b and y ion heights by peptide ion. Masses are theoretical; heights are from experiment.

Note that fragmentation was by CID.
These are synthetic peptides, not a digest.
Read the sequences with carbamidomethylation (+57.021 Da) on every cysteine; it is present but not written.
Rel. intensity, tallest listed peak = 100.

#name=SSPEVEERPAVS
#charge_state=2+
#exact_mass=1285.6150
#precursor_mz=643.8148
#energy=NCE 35
|| mass || Rel. Int. || label ||
|| 205.12 || 1 || y2 ||
|| 272.12 || 1 || b3 ||
|| 276.16 || 1 || y3 ||
|| 373.21 || 8 || y4 ||
|| 401.17 || 1 || b4 ||
|| 457.71 || 1 || b8++ ||
|| 500.24 || 4 || b5 ||
|| 506.24 || 1 || b9++ ||
|| 508.26 || 1 || y9++ ||
|| 529.31 || 5 || y5 ||
|| 541.76 || 3 || b10++ ||
|| 556.78 || 100 || y10++ ||
|| 591.29 || 37 || b11++ ||
|| 600.30 || 1 || y11++ ||
|| 629.28 || 2 || b6 ||
|| 658.35 || 5 || y6 ||
|| 758.32 || 2 || b7 ||
|| 787.39 || 12 || y7 ||
|| 886.46 || 4 || y8 ||
|| 914.42 || 16 || b8 ||
|| 1011.47 || 1 || b9 ||
|| 1015.51 || 1 || y9 ||
|| 1082.51 || 2 || b10 ||
|| 1112.56 || 2 || y10 ||
|| 1181.58 || 1 || b11 ||

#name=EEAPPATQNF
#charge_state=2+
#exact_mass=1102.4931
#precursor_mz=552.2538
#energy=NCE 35
|| mass || Rel. Int. || label ||
|| 166.09 || 7 || y1 ||
|| 259.09 || 6 || b2 ||
|| 280.13 || 17 || y2 ||
|| 330.13 || 28 || b3 ||
|| 408.19 || 24 || y3 ||
|| 427.18 || 5 || b4 ||
|| 509.24 || 91 || y4 ||
|| 524.24 || 11 || b5 ||
|| 580.27 || 4 || y5 ||
|| 595.27 || 86 || b6 ||
|| 677.33 || 18 || y6 ||
|| 696.32 || 32 || b7 ||
|| 774.38 || 100 || y7 ||
|| 824.38 || 25 || b8 ||
|| 845.42 || 4 || y8 ||
|| 938.42 || 15 || b9 ||
|| 974.46 || 1 || y9 ||

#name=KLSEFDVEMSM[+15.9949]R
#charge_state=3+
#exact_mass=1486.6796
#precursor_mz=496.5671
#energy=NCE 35
|| mass || Rel. Int. || label ||
|| 175.12 || 5 || y1 ||
|| 205.10 || 2 || y3++ ||
|| 242.19 || 3 || b2 ||
|| 270.62 || 26 || y4++ ||
|| 303.17 || 1 || b5++ ||
|| 322.15 || 8 || y2 ||
|| 329.22 || 1 || b3 ||
|| 335.14 || 20 || y5++ ||
|| 360.68 || 7 || b6++ ||
|| 384.67 || 18 || y6++ ||
|| 409.19 || 59 || y3 ||
|| 410.22 || 47 || b7++ ||
|| 442.19 || 6 || y7++ ||
|| 458.26 || 9 || b4 ||
|| 474.74 || 49 || b8++ ||
|| 515.72 || 2 || y8++ ||
|| 540.23 || 100 || y4 ||
|| 540.26 || 100 || b9++ ||
|| 580.24 || 2 || y9++ ||
|| 583.77 || 5 || b10++ ||
|| 605.33 || 11 || b5 ||
|| 623.76 || 3 || y10++ ||
|| 657.29 || 4 || b11++ ||
|| 669.27 || 50 || y5 ||
|| 680.30 || 3 || y11++ ||
|| 720.36 || 47 || b6 ||
|| 768.34 || 2 || y6 ||
|| 819.42 || 35 || b7 ||
|| 883.36 || 1 || y7 ||
|| 948.47 || 19 || b8 ||
|| 1030.43 || 1 || y8 ||
|| 1079.51 || 1 || b9 ||

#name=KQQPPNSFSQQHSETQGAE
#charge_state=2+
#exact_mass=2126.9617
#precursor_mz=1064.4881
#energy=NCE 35
|| mass || Rel. Int. || label ||
|| 385.22 || 11 || b3 ||
|| 404.18 || 3 || y4 ||
|| 482.27 || 1 || b4 ||
|| 505.23 || 7 || y5 ||
|| 579.32 || 1 || b5 ||
|| 601.26 || 1 || y11++ ||
|| 634.27 || 2 || y6 ||
|| 674.79 || 1 || y12++ ||
|| 693.37 || 6 || b6 ||
|| 704.34 || 4 || b12++ ||
|| 718.31 || 1 || y13++ ||
|| 721.30 || 6 || y7 ||
|| 747.86 || 3 || b13++ ||
|| 775.33 || 1 || y14++ ||
|| 780.40 || 6 || b7 ||
|| 812.38 || 11 || b14++ ||
|| 823.86 || 2 || y15++ ||
|| 858.36 || 25 || y8 ||
|| 862.90 || 17 || b15++ ||
|| 872.38 || 29 || y16++ ||
|| 926.93 || 86 || b16++ ||
|| 927.47 || 86 || b8 ||
|| 936.41 || 9 || y17++ ||
|| 955.44 || 22 || b17++ ||
|| 986.42 || 5 || y9 ||
|| 990.96 || 100 || b18++ ||
|| 1000.44 || 18 || y18++ ||
|| 1014.50 || 7 || b9 ||

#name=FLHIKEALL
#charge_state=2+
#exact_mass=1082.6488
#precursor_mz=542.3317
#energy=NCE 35
|| mass || Rel. Int. || label ||
|| 245.19 || 3 || y2 ||
|| 261.16 || 3 || b2 ||
|| 287.18 || 1 || y5++ ||
|| 316.22 || 1 || y3 ||
|| 320.20 || 1 || b5++ ||
|| 384.72 || 1 || b6++ ||
|| 398.22 || 18 || b3 ||
|| 412.26 || 100 || y7++ ||
|| 420.24 || 4 || b7++ ||
|| 445.27 || 2 || y4 ||
|| 468.80 || 12 || y8++ ||
|| 476.78 || 69 || b8++ ||
|| 511.30 || 12 || b4 ||
|| 573.36 || 11 || y5 ||
|| 639.40 || 2 || b5 ||
|| 686.44 || 18 || y6 ||
|| 768.44 || 2 || b6 ||
|| 823.50 || 15 || y7 ||
|| 839.48 || 8 || b7 ||
|| 936.59 || 1 || y8 ||
|| 952.56 || 9 || b8 ||

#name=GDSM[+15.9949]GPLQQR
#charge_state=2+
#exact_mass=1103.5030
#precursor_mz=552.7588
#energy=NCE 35
|| mass || Rel. Int. || label ||
|| 173.06 || 1 || b2 ||
|| 175.12 || 10 || y1 ||
|| 260.09 || 3 || b3 ||
|| 303.18 || 64 || y2 ||
|| 321.19 || 1 || y5++ ||
|| 349.70 || 1 || y6++ ||
|| 407.12 || 19 || b4 ||
|| 423.22 || 33 || y7++ ||
|| 431.24 || 50 || y3 ||
|| 464.14 || 16 || b5 ||
|| 466.73 || 89 || y8++ ||
|| 524.25 || 4 || y9++ ||
|| 544.32 || 100 || y4 ||
|| 561.20 || 1 || b6 ||
|| 641.37 || 42 || y5 ||
|| 674.28 || 24 || b7 ||
|| 698.39 || 96 || y6 ||
|| 802.34 || 39 || b8 ||
|| 845.43 || 7 || y7 ||
|| 930.40 || 14 || b9 ||
|| 932.46 || 3 || y8 ||

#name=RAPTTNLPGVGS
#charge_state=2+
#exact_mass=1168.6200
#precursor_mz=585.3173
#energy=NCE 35
|| mass || Rel. Int. || label ||
|| 228.15 || 3 || b2 ||
|| 262.14 || 1 || y3 ||
|| 319.16 || 1 || y4 ||
|| 321.17 || 1 || b6++ ||
|| 325.20 || 1 || b3 ||
|| 377.71 || 1 || b7++ ||
|| 416.21 || 52 || y5 ||
|| 426.24 || 3 || b8++ ||
|| 426.25 || 3 || b4 ||
|| 454.75 || 4 || b9++ ||
|| 504.29 || 100 || b10++ ||
|| 527.29 || 4 || b5 ||
|| 529.30 || 7 || y6 ||
|| 532.80 || 42 || b11++ ||
|| 641.34 || 7 || b6 ||
|| 643.34 || 1 || y7 ||
|| 744.39 || 1 || y8 ||
|| 754.42 || 69 || b7 ||
|| 845.44 || 1 || y9 ||
|| 851.47 || 1 || b8 ||
|| 908.49 || 6 || b9 ||
|| 942.49 || 7 || y10 ||
|| 1007.56 || 8 || b10 ||
|| 1013.53 || 1 || y11 ||
|| 1064.58 || 1 || b11 ||

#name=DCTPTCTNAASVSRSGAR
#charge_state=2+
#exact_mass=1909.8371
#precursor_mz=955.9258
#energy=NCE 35
|| mass || Rel. Int. || label ||
|| 276.06 || 1 || b2 ||
|| 303.18 || 1 || y3 ||
|| 377.11 || 1 || b3 ||
|| 390.21 || 1 || y4 ||
|| 445.74 || 1 || y9++ ||
|| 474.17 || 1 || b4 ||
|| 481.26 || 1 || y10++ ||
|| 538.28 || 1 || y11++ ||
|| 546.31 || 2 || y5 ||
|| 575.21 || 1 || b5 ||
|| 588.81 || 1 || y12++ ||
|| 633.34 || 1 || y6 ||
|| 668.82 || 1 || y13++ ||
|| 719.35 || 1 || y14++ ||
|| 732.41 || 1 || y7 ||
|| 735.24 || 1 || b6 ||
|| 761.32 || 1 || b14++ ||
|| 767.87 || 6 || y15++ ||
|| 804.84 || 1 || b15++ ||
|| 818.40 || 3 || y16++ ||
|| 819.44 || 1 || y8 ||
|| 833.35 || 1 || b16++ ||
|| 836.29 || 1 || b7 ||
|| 868.87 || 2 || b17++ ||
|| 890.48 || 4 || y9 ||
|| 898.41 || 100 || y17++ ||
|| 950.33 || 1 || b8 ||
|| 1021.37 || 1 || b9 ||
|| 1075.56 || 1 || y11 ||
|| 1176.61 || 1 || y12 ||
|| 1336.64 || 1 || y13 ||
|| 1437.69 || 1 || y14 ||
|| 1521.64 || 2 || b14 ||
|| 1534.74 || 1 || y15 ||
|| 1608.67 || 1 || b15 ||
|| 1635.79 || 1 || y16 ||
|| 1665.70 || 1 || b16 ||
|| 1736.73 || 2 || b17 ||

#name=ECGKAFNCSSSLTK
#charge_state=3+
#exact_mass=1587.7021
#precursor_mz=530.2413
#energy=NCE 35
|| mass || Rel. Int. || label ||
|| 181.13 || 2 || y3++ ||
|| 224.64 || 1 || y4++ ||
|| 238.10 || 3 || b4++ ||
|| 248.16 || 7 || y2 ||
|| 268.16 || 1 || y5++ ||
|| 290.08 || 2 || b2 ||
|| 311.67 || 3 || y6++ ||
|| 347.10 || 1 || b3 ||
|| 347.15 || 1 || b6++ ||
|| 361.24 || 4 || y3 ||
|| 391.69 || 18 || y7++ ||
|| 404.18 || 8 || b7++ ||
|| 448.71 || 36 || y8++ ||
|| 475.20 || 60 || b4 ||
|| 484.19 || 2 || b8++ ||
|| 522.24 || 13 || y9++ ||
|| 535.31 || 24 || y5 ||
|| 546.23 || 1 || b5 ||
|| 557.76 || 23 || y10++ ||
|| 571.22 || 1 || b10++ ||
|| 614.74 || 1 || b11++ ||
|| 621.81 || 8 || y11++ ||
|| 622.34 || 68 || y6 ||
|| 650.32 || 100 || y12++ ||
|| 693.30 || 1 || b6 ||
|| 721.81 || 2 || b13++ ||
|| 730.34 || 3 || y13++ ||
|| 782.37 || 20 || y7 ||
|| 807.35 || 1 || b7 ||
|| 896.41 || 7 || y8 ||
|| 967.38 || 1 || b8 ||
|| 1043.48 || 1 || y9 ||
|| 1054.41 || 1 || b9 ||
|| 1114.52 || 1 || y10 ||
|| 1228.47 || 1 || b11 ||

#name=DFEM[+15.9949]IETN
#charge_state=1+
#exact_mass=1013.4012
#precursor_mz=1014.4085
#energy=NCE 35
|| mass || Rel. Int. || label ||
|| 363.15 || 1 || y3 ||
|| 392.15 || 1 || b3 ||
|| 476.24 || 2 || y4 ||
|| 539.18 || 19 || b4 ||
|| 623.27 || 6 || y5 ||
|| 652.26 || 49 || b5 ||
|| 752.31 || 5 || y6 ||
|| 781.31 || 65 || b6 ||
|| 882.35 || 100 || b7 ||
|| 899.38 || 10 || y7 ||

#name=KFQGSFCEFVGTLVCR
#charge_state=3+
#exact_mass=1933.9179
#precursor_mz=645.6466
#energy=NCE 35
|| mass || Rel. Int. || label ||
|| 231.13 || 1 || b4++ ||
|| 274.15 || 1 || y4++ ||
|| 276.17 || 2 || b2 ||
|| 324.68 || 3 || y5++ ||
|| 335.15 || 17 || y2 ||
|| 348.18 || 1 || b6++ ||
|| 353.19 || 3 || y6++ ||
|| 402.72 || 5 || y7++ ||
|| 404.23 || 4 || b3 ||
|| 428.19 || 1 || b7++ ||
|| 434.22 || 100 || y3 ||
|| 461.25 || 3 || b4 ||
|| 492.72 || 8 || b8++ ||
|| 540.78 || 3 || y9++ ||
|| 547.30 || 19 || y4 ||
|| 548.28 || 9 || b5 ||
|| 566.25 || 34 || b9++ ||
|| 615.78 || 99 || b10++ ||
|| 620.79 || 3 || y10++ ||
|| 694.82 || 25 || b12++ ||
|| 695.35 || 25 || b6 ||
|| 705.37 || 89 || y6 ||
|| 737.84 || 8 || y12++ ||
|| 751.36 || 94 || b13++ ||
|| 766.36 || 1 || y13++ ||
|| 800.90 || 29 || b14++ ||
|| 804.44 || 13 || y7 ||
|| 830.38 || 3 || y14++ ||
|| 855.38 || 5 || b7 ||
|| 880.91 || 15 || b15++ ||
|| 903.92 || 6 || y15++ ||
|| 951.51 || 2 || y8 ||
|| 984.42 || 8 || b8 ||
|| 1080.55 || 1 || y9 ||
|| 1131.49 || 12 || b9 ||
|| 1230.56 || 5 || b10 ||
|| 1287.58 || 1 || b11 ||
|| 1501.71 || 1 || b13 ||